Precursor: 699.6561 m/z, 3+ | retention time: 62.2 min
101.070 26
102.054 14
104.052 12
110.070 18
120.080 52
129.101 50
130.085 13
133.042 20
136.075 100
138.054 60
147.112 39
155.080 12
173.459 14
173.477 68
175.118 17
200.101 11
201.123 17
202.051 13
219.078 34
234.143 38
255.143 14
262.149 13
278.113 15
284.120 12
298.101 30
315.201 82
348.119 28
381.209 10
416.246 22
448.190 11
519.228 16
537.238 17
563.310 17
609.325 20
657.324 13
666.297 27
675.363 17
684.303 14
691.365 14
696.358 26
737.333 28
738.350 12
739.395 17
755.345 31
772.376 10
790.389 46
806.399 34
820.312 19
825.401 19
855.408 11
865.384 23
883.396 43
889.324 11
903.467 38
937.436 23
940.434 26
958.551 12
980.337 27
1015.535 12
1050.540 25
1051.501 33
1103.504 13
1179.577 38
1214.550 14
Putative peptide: EGAAHAFAQYNMDQFTPAK
Probability correct: 99%
Elemental formula: C93H133N25O29S
Cleavages seen: 11 of 18
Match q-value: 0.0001
Observed mass: 2095.946 Da
Ion assignments:
| m/z | ion |
|---|---|
| 101.070 | imm Q |
| 102.054 | a1 |
| 104.052 | imm M |
| 110.070 | imm H |
| 120.080 | imm F |
| 129.101 | y1-H2O |
| 130.085 | y1-NH3 |
| 136.075 | imm Y |
| 147.112 | y1 |
| 200.101 | int AQ |
| 201.123 | y2-NH3 |
| 278.113 | int YN |
| 315.201 | y3 |
| 416.246 | y4 |
| 448.190 | b5-H2O |
| 519.228 | b6-H2O |
| 537.238 | b6 |
| 563.310 | y5 |
| 666.297 | b7-H2O |
| 684.303 | b7 |
| 691.365 | y6 |
| 737.333 | b8-H2O |
| 755.345 | b8 |
| 806.399 | y7 |
| 855.408 | a9 |
| 865.384 | b9-H2O |
| 883.396 | b9 |
| 937.436 | y8 |
| 1214.550 | y10 |

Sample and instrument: In terms of species, the sample is from Labeo rohita. Sample conditions: material: intestine tissue; treatment: vehicle (PBS injection); time: 48 hours post infection. Enzyme used for proteolysis: trypsin. The mass spectrometer used was Orbitrap Fusion, with HCD as the fragmentation method.